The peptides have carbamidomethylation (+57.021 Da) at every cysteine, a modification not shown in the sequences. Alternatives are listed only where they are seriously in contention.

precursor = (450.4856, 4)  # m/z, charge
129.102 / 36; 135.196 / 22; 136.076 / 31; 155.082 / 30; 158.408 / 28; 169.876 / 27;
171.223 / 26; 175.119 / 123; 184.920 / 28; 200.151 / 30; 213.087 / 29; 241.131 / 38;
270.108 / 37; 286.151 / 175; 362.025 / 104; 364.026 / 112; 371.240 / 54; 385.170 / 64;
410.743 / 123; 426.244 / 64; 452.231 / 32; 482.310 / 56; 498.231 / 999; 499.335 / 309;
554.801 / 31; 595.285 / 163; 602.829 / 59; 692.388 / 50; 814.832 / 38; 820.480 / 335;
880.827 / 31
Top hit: REPDPPGTEPSHPVRK, high
Modifications: none
Formula: C77H123N25O25
Error: +0.6 ppm
Bonds covered: 5 of 15
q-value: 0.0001
Order not shown by the fragments: R1-E2, P3-D4, P6-E9, P10-H12, P13-K16
Annotated peaks: 499.335 is y4, 820.480 is y7 +PSH, 410.743 is y7++, 602.829 is y11++, 286.151 is b2 +RE, 498.231 is b4 +PD, 595.285 is b5 +P, 129.102 is y1-H2O, 482.310 is y4-NH3, 155.082 is internal-PG, 213.087 is internal-PD, 385.170 is internal-PGTE

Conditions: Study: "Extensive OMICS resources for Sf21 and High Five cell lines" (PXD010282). Organisms in this study: Spodoptera frugiperda and Trichoplusia ni. Recorded for this sample: strain: High Five; material: cells; extract: tryptic peptides, high pH reversed-phase prefractionated; method: MaxQuant Andromeda peak list, HCD FTMS. The protease here was trypsin. Multiply charged fragments may be listed at their singly charged m/z, since the data were charge-deconvoluted.